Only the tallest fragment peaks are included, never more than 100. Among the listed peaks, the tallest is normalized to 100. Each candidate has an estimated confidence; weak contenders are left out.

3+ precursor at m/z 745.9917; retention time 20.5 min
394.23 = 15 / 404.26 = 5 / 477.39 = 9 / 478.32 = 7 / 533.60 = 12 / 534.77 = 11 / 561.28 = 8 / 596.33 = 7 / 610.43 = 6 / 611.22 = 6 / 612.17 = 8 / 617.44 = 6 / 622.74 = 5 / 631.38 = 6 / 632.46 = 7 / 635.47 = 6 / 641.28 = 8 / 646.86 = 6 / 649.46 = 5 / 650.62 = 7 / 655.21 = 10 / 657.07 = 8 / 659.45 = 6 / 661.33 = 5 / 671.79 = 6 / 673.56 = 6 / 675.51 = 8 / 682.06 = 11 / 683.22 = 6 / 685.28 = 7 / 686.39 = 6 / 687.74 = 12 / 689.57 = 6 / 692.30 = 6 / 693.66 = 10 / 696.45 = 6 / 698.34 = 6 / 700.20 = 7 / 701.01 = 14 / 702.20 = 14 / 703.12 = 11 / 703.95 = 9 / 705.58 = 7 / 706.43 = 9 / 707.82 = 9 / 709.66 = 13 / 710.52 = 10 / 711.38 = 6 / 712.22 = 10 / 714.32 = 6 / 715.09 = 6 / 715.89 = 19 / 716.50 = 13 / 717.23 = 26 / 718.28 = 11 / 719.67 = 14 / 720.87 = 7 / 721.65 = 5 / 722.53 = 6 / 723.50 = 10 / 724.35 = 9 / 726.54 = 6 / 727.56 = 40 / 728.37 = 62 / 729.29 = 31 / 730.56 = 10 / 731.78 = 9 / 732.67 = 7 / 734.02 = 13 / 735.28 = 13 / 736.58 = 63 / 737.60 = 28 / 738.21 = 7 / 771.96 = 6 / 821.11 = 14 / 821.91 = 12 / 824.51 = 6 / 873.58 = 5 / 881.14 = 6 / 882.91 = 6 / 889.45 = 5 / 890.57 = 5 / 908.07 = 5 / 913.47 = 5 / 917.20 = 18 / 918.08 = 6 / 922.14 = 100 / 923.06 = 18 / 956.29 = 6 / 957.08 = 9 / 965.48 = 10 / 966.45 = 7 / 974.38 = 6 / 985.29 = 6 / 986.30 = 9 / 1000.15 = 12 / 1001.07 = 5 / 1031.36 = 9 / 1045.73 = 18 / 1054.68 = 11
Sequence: SC[Carbamidomethyl]RPVYFRPSC[Carbamidomethyl]TESDSC[Carbamidomethyl]K
How sure: secure
Alternatives: none
Mods: carbamidomethylation on C2, carbamidomethylation on C11 and carbamidomethylation on C17; Precursor error: +1.1 ppm; Share of listed intensity explained: 25%; Cleavages seen: 7 of 17; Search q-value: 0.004; Neutral mass: 2234.953 Da; Peptide ends: one end was not made by the enzyme; Order not shown by the fragments: C2-R3, P4-S10, C11-E13, S14-D15
Ions assigned: 394.23 (y3), 404.26 (b3), 596.33 (y5), 717.23 (y17(3+)), 728.37 (y12-18(2+)), 821.11 (b13(2+)), 917.20 (y15(2+)), 922.14 (b15(2+)), 965.48 (b16(2+)), 986.30 (y8), 1045.73 (b17(2+))

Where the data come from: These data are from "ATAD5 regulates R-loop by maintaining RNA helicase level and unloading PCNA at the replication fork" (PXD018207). The sample material stems from Homo sapiens. Conditions of this sample: strain: HEK293T; material: nuclear extract; extract: Strep-Tactin pull-down. The peptides result from digestion with trypsin. MS2 spectra: CID, acquired on Orbitrap Fusion Lumos. Low-resolution MS/MS; allow 0.5 m/z on fragment masses.